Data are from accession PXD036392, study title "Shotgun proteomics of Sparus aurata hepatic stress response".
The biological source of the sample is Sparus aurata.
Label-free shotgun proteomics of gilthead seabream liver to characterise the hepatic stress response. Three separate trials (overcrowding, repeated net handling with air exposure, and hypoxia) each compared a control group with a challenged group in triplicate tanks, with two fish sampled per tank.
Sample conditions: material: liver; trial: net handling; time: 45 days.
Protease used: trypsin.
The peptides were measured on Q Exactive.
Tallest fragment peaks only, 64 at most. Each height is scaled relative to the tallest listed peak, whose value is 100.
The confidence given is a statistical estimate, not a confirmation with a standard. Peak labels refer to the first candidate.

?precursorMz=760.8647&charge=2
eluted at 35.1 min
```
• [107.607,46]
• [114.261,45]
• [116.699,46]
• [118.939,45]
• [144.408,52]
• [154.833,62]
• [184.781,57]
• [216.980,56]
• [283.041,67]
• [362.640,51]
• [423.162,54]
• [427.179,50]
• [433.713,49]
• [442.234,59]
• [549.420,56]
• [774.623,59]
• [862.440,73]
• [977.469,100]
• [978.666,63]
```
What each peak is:
* 977.469 = y8+
* 862.440 = y7+
* 427.179 = b4-H2O+
Sequences that fit:
  VEDTVDGEERPFK, probability 0.60
  none of these, probability 0.40
Neutral mass: 1519.715 Da